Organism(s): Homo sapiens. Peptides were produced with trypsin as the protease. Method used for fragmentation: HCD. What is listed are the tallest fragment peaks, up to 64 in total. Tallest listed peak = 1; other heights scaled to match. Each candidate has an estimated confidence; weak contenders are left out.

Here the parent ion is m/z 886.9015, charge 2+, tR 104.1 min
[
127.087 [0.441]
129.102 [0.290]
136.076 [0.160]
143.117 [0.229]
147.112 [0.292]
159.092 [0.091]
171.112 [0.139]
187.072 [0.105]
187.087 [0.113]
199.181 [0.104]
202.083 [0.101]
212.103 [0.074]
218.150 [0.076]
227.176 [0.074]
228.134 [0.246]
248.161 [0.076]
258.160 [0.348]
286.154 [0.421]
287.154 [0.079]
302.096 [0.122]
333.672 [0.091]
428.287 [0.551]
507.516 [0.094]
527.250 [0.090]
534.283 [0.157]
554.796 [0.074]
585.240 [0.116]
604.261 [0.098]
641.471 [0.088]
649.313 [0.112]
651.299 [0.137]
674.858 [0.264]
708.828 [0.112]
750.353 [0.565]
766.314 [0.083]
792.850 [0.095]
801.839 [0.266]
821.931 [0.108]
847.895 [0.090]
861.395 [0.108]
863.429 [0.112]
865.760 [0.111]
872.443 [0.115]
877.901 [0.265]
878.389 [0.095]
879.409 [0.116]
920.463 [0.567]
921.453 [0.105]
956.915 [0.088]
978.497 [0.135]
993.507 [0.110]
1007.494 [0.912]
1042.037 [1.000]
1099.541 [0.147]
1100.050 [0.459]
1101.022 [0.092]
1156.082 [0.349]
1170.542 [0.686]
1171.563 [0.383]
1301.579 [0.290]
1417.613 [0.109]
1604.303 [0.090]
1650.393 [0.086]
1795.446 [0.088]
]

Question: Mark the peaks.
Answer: 147.112 y1 +K, 534.283 y4 +C[+57.0215]AR, 649.313 y5 +D, 750.353 y6 +T, 863.429 y7 +I, 920.463 y8 +G, 1007.494 y9 +S, 1170.542 y10 +Y, 1301.579 y11 +M, 651.299 y11 2+, 708.828 y12 2+ +D, 801.839 y14 2+ +GE, 171.112 b2 +GL, 228.134 b3 +G, 766.314 b7, 129.102 y1-H2O, 792.850 y14-H2O 2+, 585.240 b6-H2O, 143.117 a2, 877.901 precursor-H2O 2+, 878.389 precursor-NH3 2+, 187.072 internal GE, 302.096 internal GED, 136.076 imm(Y)

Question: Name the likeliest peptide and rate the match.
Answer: {"GLGEDMYSGITDC[+57.0215]ARK": "high"}